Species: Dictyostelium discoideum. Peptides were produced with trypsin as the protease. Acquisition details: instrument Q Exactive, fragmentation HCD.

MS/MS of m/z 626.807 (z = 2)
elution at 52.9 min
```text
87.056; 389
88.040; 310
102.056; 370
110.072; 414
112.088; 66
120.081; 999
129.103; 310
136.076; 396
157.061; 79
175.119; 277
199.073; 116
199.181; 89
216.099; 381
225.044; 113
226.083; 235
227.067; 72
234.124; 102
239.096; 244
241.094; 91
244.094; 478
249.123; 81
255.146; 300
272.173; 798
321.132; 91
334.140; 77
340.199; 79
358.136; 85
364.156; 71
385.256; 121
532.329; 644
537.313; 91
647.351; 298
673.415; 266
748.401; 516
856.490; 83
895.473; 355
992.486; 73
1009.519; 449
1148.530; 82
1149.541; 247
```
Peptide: NENFTDFIPR
Conf.: 0.99
Modifications: none
Calculated mass: 1251.5884 Da
Intensity explained: 71%
Protein match: UPF0652 protein (DDB_G0293552, Q54BM8)
Position in protein: 200-209
Precursor neutral mass: 1251.599 Da
Residues the ladder does not order: N1-E2
Interpreted peaks: y1 at 175.119 | y2 at 272.173 | y3 at 385.256 | y4 at 532.329 | y5 at 647.351 | y6 at 748.401 | y7 at 895.473 | y8 at 1009.519 | b2 at 244.094 | b3 at 358.136 | y2-17 at 255.146 | y8-17 at 992.486 | b2-18 at 226.083 | b2-17 at 227.067 | a1 at 87.056 | a2 at 216.099 | int(FT) at 249.123 | imm. D at 88.040 | imm. E at 102.056 | imm. R-17 at 112.088 | imm. F at 120.081